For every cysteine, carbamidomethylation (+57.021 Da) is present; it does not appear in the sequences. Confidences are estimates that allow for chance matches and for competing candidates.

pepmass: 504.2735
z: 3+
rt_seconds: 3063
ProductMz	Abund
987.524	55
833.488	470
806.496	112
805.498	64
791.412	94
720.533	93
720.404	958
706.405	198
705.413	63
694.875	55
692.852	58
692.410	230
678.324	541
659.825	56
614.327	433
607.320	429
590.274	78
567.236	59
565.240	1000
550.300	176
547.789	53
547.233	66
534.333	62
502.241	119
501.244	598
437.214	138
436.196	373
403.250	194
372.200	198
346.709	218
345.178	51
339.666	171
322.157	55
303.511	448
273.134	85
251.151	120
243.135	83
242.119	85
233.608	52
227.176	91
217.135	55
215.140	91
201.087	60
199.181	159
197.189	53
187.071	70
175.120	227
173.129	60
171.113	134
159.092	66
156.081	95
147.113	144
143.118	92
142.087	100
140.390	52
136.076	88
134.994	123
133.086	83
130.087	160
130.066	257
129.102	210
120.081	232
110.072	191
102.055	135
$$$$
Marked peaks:
| m/z | ion |
|---|---|
| 175.120 | y1 |
| 322.157 | y2 |
| 436.196 | y3 |
| 565.240 | y4 |
| 678.324 | y5 |
| 339.666 | y5²⁺ |
| 791.412 | y6 |
| 187.071 | b2 |
| 437.214 | b4 |
| 550.300 | b5 |
| 607.320 | b6 |
| 720.404 | b7 |
| 833.488 | b8 |
| 372.200 | y3-CH4SO |
| 501.244 | y4-CH4SO |
| 547.233 | y4-H2O |
| 614.327 | y5-CH4SO |
| 692.410 | a7 |
| 805.498 | a8 |
| 143.118 | internal LG-CO |
| 171.113 | internal LG |
| 199.181 | internal IL-CO |
| 215.140 | internal EL-CO |
| 227.176 | internal IL |
| 243.135 | internal EL |
| 251.151 | internal LH |
| 102.055 | immonium E |
| 110.072 | immonium H |
Best candidate: GELHLGILIENM(+15.99)R (confident)
Mods: oxidation on M12; Chemical formula: C65H111N19O20S; Backbone bonds with an ion: 10 of 12; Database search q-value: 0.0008

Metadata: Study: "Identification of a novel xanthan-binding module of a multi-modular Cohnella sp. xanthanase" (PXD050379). The sample analysed here came from Cohnella sp. Conditions of this sample: strain: 56 VKM B-36720; genome: JAZDQE000000000; material: culture supernatant (secretome); extract: in-gel tryptic digest. Digested with trypsin. The spectra come from Q Exactive HF, and fragmentation was by HCD.